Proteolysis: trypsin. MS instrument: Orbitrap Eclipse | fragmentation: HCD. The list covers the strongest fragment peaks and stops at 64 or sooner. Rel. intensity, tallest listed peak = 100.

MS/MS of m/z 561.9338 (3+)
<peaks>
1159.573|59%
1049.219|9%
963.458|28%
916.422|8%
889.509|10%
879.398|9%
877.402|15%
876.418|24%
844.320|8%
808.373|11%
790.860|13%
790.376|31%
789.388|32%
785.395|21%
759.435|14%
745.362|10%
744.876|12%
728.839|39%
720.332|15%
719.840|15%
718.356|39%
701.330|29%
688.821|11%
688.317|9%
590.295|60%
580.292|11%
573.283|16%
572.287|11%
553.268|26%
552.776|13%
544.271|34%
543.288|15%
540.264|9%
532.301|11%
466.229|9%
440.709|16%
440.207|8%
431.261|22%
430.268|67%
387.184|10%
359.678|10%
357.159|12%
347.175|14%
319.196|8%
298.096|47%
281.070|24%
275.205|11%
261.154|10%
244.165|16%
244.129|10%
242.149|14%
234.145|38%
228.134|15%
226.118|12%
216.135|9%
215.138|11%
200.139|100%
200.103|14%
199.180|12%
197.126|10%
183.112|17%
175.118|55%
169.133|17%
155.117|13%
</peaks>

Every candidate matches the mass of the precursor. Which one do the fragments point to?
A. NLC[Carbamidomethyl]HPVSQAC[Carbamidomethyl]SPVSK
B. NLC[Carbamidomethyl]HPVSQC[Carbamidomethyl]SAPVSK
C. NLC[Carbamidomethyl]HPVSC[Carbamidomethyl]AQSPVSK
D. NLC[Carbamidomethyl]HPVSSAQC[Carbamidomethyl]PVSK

It is D, NLC[Carbamidomethyl]HPVSSAQC[Carbamidomethyl]PVSK. The counts of b and y ions that match are 10 for A, 10 for B, 10 for C and 13 for D.

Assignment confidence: 99%
Ion assignments: 234.145 y2 | 430.268 y4 | 590.295 y5 | 718.356 y6 | 359.678 y6++ | 789.388 y7 | 876.418 y8 | 963.458 y9 | 1159.573 y11 | 580.292 y11++ | 728.839 y13++ | 228.134 b2 | 808.373 b7 | 216.135 y2-H2O | 572.287 y5-H2O | 701.330 y6-NH3 | 719.840 y13-H2O++ | 720.332 y13-NH3++ | 790.376 b7-H2O | 877.402 b8-H2O | 200.139 a2 | 169.133 int. PV-CO | 197.126 int. PV | 200.103 int. AQ | 298.096 int. C[Carbamidomethyl]H | 357.159 int. C[Carbamidomethyl]PV